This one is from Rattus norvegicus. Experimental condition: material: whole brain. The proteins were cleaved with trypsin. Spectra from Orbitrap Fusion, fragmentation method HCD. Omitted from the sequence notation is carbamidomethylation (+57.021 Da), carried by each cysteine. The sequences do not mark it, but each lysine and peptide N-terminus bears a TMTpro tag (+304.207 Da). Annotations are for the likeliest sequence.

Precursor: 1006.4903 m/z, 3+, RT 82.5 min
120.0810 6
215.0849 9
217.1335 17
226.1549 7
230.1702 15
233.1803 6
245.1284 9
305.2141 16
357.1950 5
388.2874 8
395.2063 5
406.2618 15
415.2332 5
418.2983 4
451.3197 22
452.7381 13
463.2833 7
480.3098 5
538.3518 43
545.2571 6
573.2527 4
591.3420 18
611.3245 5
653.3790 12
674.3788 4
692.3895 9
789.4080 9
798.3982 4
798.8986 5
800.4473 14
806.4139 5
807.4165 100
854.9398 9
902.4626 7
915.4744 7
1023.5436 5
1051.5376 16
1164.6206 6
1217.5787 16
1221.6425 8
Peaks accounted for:
ion	m/z
y1 +K	451.3197
y2 +S	538.3518
y3 +D	653.3790
y4 +F	800.4473
y5 +D	915.4744
y9	1217.5787
b1 +T	406.2618
b2 +G	463.2833
b3 +Q	591.3420
b4 +T	692.3895
b5 +D	807.4165
b7 +PF	1051.5376
b8 +L	1164.6206
b9 +G	1221.6425
b4-18	674.3788
b5-18	789.4080
a7	1023.5436
internal PF-28	217.1335
internal PF	245.1284
internal PFLG	415.2332
immonium F	120.0810
cleaved tag	305.2141
Best candidate: TGQTDPFLGMMM(+15.99)GLGGGMDFDSK
Confidence: 0.30
Other possibilities: TGQTDPFLGMM(+15.99)MGLGGGMDFDSK [0.30]; TGQTDPFLGM(+15.99)MMGLGGGMDFDSK [0.25]
From protein: NAD-dependent protein deacetylase sirtuin-2 (Sirt2, Q5RJQ4); Precursor neutral mass: 3016.449 Da